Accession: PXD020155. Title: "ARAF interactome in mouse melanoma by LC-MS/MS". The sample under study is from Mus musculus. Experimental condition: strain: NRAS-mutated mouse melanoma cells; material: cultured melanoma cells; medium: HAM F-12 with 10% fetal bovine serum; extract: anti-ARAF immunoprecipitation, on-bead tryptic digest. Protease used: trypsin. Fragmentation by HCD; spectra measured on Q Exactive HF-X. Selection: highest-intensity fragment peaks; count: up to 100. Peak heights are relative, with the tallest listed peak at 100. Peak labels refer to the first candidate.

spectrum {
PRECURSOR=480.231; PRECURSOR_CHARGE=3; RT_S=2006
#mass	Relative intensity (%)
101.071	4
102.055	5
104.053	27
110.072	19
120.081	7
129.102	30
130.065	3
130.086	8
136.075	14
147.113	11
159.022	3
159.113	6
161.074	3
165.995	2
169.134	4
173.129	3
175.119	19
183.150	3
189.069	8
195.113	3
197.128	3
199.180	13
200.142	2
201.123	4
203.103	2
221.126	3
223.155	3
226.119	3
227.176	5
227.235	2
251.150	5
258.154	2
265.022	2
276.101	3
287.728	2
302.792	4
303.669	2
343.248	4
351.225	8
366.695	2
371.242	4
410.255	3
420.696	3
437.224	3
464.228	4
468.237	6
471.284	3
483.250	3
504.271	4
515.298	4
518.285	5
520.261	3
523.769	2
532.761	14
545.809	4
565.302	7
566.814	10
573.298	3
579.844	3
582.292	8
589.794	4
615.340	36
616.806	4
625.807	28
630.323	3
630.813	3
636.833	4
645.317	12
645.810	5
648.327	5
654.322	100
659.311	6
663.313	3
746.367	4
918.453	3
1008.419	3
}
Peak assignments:
175.119	y1
504.271	y4
648.327	y6
468.237	y8^2
532.761	y9^2
582.292	y10^2
625.807	y11^2
654.322	y12^2
189.069	b2
276.101	b3
573.298	y5-H2O
630.323	y6-H2O
918.453	y8-NH3
616.806	y11-H2O^2
645.317	y12-H2O^2
645.810	y12-NH3^2
161.074	a2
173.129	internal SI-CO
201.123	internal SI
102.055	imm(E)
104.053	imm(M)
Best candidate: MGSVERMGSSIER [99%]
Bond coverage: 8 of 12
Source protein: Heterogeneous nuclear ribonucleoprotein M (Hnrnpm, Q9D0E1)
Residues: 443-455
Precursor neutral mass: 1437.671 Da